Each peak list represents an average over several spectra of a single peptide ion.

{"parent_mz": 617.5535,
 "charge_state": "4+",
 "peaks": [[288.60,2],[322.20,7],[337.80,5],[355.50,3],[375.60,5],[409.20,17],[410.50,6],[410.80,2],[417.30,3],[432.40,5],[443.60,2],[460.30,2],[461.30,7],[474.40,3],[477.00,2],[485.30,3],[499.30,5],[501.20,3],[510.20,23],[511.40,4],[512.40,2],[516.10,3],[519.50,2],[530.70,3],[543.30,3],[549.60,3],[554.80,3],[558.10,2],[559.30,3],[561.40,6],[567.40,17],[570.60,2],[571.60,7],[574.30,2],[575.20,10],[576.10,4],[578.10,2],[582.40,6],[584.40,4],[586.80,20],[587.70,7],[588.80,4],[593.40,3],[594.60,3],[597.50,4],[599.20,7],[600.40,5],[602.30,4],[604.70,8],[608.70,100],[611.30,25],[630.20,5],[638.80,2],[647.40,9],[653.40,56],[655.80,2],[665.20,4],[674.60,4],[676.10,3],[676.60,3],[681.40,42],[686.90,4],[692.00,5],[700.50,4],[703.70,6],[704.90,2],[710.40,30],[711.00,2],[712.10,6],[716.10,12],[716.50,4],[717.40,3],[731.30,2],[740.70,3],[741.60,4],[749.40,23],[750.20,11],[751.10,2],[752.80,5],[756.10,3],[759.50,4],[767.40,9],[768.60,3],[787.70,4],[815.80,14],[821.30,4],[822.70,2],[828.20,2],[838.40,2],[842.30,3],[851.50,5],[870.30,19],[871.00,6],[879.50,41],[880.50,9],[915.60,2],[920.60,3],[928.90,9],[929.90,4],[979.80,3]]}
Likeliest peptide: SPSYDDLNHLVSAVMAGVTTSFR (confidence 99%)
Matched intensity: 29%
Bonds covered: 8 of 22
Protein: Tubulin beta chain (nda3, P05219)
Organism: Schizosaccharomyces pombe
Marked peaks: 322.20: y2; 409.20: y3; 510.20: y4; 611.30: y5; 710.40: y6; 767.40: y7; 838.40: y8; 665.20: b6; 815.80: b15(2+); 879.50: b17(2+); 928.90: b18(2+); 749.40: y7-18; 870.30: b17-18(2+); 511.40: y4 13C; 768.60: y7 13C

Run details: The analysed material came from Schizosaccharomyces pombe. The spectra were recorded with CID fragmentation. Fragments were measured at unit resolution, so match them within 0.5 m/z.